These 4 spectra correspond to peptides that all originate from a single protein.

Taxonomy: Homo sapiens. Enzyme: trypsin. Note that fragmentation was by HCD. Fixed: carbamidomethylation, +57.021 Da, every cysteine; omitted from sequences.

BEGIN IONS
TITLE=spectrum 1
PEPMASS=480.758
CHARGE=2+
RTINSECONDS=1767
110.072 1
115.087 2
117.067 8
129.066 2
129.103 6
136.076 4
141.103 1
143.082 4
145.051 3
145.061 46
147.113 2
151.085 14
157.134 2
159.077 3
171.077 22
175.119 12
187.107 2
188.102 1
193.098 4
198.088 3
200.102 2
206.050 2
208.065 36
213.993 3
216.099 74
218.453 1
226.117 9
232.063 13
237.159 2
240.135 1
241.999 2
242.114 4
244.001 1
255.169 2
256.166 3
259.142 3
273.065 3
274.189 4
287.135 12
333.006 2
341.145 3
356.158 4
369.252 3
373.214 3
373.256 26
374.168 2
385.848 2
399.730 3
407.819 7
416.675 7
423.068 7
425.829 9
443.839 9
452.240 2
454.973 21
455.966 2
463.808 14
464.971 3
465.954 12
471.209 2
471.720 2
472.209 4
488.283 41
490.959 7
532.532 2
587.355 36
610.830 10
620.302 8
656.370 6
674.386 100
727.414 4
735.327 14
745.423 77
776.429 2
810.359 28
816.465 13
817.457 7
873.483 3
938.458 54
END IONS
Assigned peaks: 175.12: y(1) +R | 274.19: y(2) +V | 373.26: y(3) +V | 488.28: y(4) +D | 587.36: y(5) +V | 674.39: y(6) +S | 745.42: y(7) +A | 373.21: y(7)++ | 816.47: y(8) +A | 873.48: y(9) +G | 145.06: b(2) +SG | 216.10: b(3) +A | 287.14: b(4) +A | 374.17: b(5) +S | 656.37: y(6)-H2O | 727.41: y(7)-H2O | 399.73: y(8)-H2O++ | 198.09: b(3)-H2O | 356.16: b(5)-H2O | 117.07: a(2) | 188.10: a(3) | 259.14: a(4) | 115.09: internal AA-CO | 129.07: internal GA | 143.08: internal AA | 159.08: internal AS | 187.11: internal SV | 200.10: internal GAA
Match: SGAASVDVVR
Estimated confidence: strong
Other candidates: none in contention

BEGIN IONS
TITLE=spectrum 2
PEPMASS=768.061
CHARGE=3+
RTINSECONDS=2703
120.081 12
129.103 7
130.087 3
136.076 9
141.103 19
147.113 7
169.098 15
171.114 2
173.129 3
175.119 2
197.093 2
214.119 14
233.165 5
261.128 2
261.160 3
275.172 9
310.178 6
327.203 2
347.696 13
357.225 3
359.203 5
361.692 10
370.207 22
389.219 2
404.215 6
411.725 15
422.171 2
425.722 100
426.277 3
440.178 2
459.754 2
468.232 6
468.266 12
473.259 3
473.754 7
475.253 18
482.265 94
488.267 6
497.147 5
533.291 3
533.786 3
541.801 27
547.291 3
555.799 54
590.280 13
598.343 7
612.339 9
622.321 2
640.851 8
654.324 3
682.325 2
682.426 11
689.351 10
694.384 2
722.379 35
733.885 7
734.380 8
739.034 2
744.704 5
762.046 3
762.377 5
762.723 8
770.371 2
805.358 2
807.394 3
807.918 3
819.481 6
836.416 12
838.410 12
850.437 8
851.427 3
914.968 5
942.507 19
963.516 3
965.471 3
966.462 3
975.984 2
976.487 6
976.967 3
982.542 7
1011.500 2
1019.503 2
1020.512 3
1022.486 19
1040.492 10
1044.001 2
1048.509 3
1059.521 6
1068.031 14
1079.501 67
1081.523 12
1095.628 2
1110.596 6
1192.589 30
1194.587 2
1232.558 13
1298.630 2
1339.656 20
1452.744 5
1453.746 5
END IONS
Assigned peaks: 147.11: y(1) +K | 275.17: y(3) +GA | 404.22: y(4) +E | 475.25: y(5) +A | 590.28: y(6) +D | 689.35: y(7) +V | 836.42: y(8) +F | 1022.49: y(10) +GE | 1079.50: y(11) +G | 1192.59: y(12) +I | 1339.66: y(13) +F | 1452.74: y(14) +L | 734.38: y(20)+++ | 357.23: b(3) +TVR | 488.27: b(4) +M | 722.38: b(6) +PH | 361.69: b(6)++ | 850.44: b(7) +Q | 425.72: b(7)++ | 963.52: b(8) +L | 482.27: b(8)++ | 1110.60: b(9) +F | 555.80: b(9)++ | 612.34: b(10)++ +I | 640.85: b(11)++ +G | 733.89: b(13)++ +GE | 129.10: y(1)-H2O | 130.09: y(1)-NH3 | 473.26: b(8)-H2O++ | 473.75: b(8)-NH3++ | 547.29: b(9)-NH3++ | 173.13: a(2) | 694.38: a(6) | 171.11: internal IG | 233.17: internal LF-CO | 261.16: internal LF | 389.22: internal QLF | 120.08: imm(F) | 1453.75: y(14) isotope
Match: TVRMPHQLFIGGEFVDAEGAK
Estimated confidence: very strong
Other candidates: none in contention

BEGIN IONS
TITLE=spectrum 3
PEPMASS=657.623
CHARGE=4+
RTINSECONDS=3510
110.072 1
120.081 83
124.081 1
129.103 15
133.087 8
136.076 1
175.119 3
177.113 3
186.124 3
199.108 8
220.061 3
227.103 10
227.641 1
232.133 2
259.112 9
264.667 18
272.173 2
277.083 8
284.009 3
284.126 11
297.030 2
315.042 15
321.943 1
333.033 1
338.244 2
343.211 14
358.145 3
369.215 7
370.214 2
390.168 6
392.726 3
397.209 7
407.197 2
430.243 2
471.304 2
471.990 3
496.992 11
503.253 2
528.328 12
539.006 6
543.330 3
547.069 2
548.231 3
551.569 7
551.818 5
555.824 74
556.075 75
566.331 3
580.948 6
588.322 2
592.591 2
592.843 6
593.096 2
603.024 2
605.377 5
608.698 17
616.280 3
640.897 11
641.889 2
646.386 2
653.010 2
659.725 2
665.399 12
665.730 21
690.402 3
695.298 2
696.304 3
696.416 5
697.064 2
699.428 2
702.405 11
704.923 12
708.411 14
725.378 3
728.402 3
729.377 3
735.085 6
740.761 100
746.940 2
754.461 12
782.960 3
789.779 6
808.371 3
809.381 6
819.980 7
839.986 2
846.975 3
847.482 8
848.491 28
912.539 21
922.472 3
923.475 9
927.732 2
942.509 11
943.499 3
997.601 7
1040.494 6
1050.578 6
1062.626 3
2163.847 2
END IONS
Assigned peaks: 175.12: y(1) +R | 272.17: y(2) +P | 343.21: y(3) +A | 471.30: y(4) +K | 528.33: y(5) +G | 264.67: y(5)++ | 728.40: y(7) +AE | 605.38: y(11)++ | 640.90: y(12)++ +A | 704.92: y(13)++ +Q | 754.46: y(14)++ +V | 819.98: y(15)++ +M | 848.49: y(16)++ +G | 912.54: y(17)++ +K | 608.70: y(17)+++ | 646.39: y(18)+++ +I | 997.60: y(19)++ +G | 665.40: y(19)+++ | 708.41: y(20)+++ +E | 740.76: y(21)+++ +P | 555.82: y(21)++++ | 789.78: y(22)+++ +F | 592.59: y(22)++++ | 1050.58: b(19)++ | 227.64: y(4)-NH3++ | 696.42: y(13)-NH3++ | 839.99: y(16)-NH3++ | 186.12: internal KG | 199.11: internal PE-CO | 227.10: internal PE | 284.13: internal PEG | 397.21: internal PEGI | 120.08: imm(F) | 556.08: y(21)++++ isotope | 665.73: y(19)+++ isotope
Match: FLFPEGIKGMVQAVRLIAEGKAPR
Estimated confidence: strong
Other candidates: none in contention

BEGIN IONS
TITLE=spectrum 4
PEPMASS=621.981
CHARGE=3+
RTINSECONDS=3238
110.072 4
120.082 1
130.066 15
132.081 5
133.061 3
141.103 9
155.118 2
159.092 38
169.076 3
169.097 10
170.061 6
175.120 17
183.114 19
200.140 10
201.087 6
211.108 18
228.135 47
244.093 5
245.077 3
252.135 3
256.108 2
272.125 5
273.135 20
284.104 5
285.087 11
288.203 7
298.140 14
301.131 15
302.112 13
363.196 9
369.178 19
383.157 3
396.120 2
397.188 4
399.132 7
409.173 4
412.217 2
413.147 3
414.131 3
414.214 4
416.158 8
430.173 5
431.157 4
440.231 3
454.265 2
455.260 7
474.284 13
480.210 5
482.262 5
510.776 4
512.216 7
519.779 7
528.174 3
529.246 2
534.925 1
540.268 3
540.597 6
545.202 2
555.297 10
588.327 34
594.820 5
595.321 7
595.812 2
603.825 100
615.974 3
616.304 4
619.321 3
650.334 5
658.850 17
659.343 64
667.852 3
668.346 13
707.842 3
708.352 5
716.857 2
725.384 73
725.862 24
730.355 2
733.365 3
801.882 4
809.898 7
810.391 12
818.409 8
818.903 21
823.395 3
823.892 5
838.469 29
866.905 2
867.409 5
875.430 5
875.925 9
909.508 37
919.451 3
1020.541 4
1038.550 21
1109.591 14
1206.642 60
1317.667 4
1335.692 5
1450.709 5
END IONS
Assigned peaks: 175.12: y(1) +R | 288.20: y(2) +I | 474.28: y(3) +W | 588.33: y(4) +N | 725.38: y(5) +H | 363.20: y(5)++ | 838.47: y(6) +I | 909.51: y(7) +A | 455.26: y(7)++ | 1038.55: y(8) +E | 519.78: y(8)++ | 1109.59: y(9) +A | 555.30: y(9)++ | 1206.64: y(10) +P | 603.83: y(10)++ | 1335.69: y(11) +Q[+0.9840] | 668.35: y(11)++ | 1450.71: y(12) +D | 725.86: y(12)++ | 818.90: y(13)++ +W | 875.93: y(14)++ +N | 228.14: b(2) +IN | 414.21: b(3) +W | 529.25: b(4) +D | 708.35: y(5)-NH3 | 1020.54: y(8)-H2O | 510.78: y(8)-H2O++ | 594.82: y(10)-H2O++ | 1317.67: y(11)-H2O | 659.34: y(11)-H2O++ | 716.86: y(12)-H2O++ | 809.90: y(13)-H2O++ | 810.39: y(13)-NH3++ | 867.41: y(14)-NH3++ | 211.11: b(2)-NH3 | 397.19: b(3)-NH3 | 512.22: b(4)-NH3 | 200.14: a(2) | 615.97: prec-H2O+++ | 616.30: prec-NH3+++ | 141.10: internal PA-CO | 169.10: internal PA | 201.09: internal AE | 245.08: internal DQ[+0.9840] | 272.13: internal AEA | 273.14: internal NW-CO | 298.14: internal Q[+0.9840]PA | 301.13: internal NW | 302.11: internal WD | 369.18: internal PAEA | 416.16: internal NWD | 431.16: internal WDQ[+0.9840] | 482.26: internal PAEAI | 545.20: internal NWDQ[+0.9840] | 619.32: internal PAEAIH | 110.07: imm(H) | 159.09: imm(W) | 595.32: y(10)-H2O++ isotope
Match: INWDQ[+0.9840]PAEAIHNWIR
Estimated confidence: very strong
Other candidates: none in contention

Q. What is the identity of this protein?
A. Cytosolic 10-formyltetrahydrofolate dehydrogenase (ALDH1L1, O75891).

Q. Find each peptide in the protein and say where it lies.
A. FLFPEGIKGMVQAVRLIAEGKAPR (167-190), INWDQPAEAIHNWIR (211-225), SGAASVDVVR (350-359), TVRMPHQLFIGGEFVDAEGAK (417-437).

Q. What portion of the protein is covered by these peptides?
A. The covered part amounts to 70 of 902 residues (8%).